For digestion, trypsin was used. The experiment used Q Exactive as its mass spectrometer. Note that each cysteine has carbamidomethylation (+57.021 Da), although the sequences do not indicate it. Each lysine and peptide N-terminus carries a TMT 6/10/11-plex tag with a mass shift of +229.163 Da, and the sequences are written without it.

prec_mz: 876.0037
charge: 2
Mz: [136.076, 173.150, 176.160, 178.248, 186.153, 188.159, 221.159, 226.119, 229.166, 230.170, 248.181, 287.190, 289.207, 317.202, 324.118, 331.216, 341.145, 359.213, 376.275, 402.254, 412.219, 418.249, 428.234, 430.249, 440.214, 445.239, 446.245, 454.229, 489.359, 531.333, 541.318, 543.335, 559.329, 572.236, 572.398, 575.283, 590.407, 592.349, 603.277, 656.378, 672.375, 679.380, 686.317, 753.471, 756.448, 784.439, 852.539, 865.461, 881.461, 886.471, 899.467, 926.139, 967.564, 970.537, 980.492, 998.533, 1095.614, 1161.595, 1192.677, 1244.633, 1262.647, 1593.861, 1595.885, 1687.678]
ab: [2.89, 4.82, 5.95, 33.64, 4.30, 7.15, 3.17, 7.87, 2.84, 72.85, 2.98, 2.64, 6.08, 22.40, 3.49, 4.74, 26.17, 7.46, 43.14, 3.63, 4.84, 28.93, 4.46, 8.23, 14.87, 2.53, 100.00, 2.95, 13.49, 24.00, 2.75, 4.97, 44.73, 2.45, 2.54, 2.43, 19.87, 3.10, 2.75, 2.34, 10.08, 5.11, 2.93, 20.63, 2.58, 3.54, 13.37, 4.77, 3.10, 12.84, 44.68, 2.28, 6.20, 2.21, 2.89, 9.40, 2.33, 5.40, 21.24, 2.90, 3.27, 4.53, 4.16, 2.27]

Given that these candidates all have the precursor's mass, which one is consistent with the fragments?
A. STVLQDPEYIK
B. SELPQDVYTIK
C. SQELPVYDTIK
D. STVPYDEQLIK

B

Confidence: 99%
Peaks accounted for: 136.076 -> immonium Y, 226.119 -> PQ internal, 230.170 -> tag ion, 289.207 -> a1, 317.202 -> b1, 341.145 -> PQD internal, 376.275 -> y1, 418.249 -> a2, 428.234 -> b2-H2O, 440.214 -> PQDV internal, 446.245 -> b2, 454.229 -> LPQD internal, 489.359 -> y2, 531.333 -> a3, 541.318 -> b3-H2O, 559.329 -> b3, 572.398 -> y3-H2O, 590.407 -> y3, 603.277 -> PQDVY internal, 656.378 -> b4, 753.471 -> y4, 756.448 -> a5, 784.439 -> b5, 852.539 -> y5, 881.461 -> b6-H2O, 899.467 -> b6, 967.564 -> y6, 970.537 -> a7, 998.533 -> b7, 1095.614 -> y7, 1161.595 -> b8, 1192.677 -> y8, 1244.633 -> b9-H2O, 1262.647 -> b9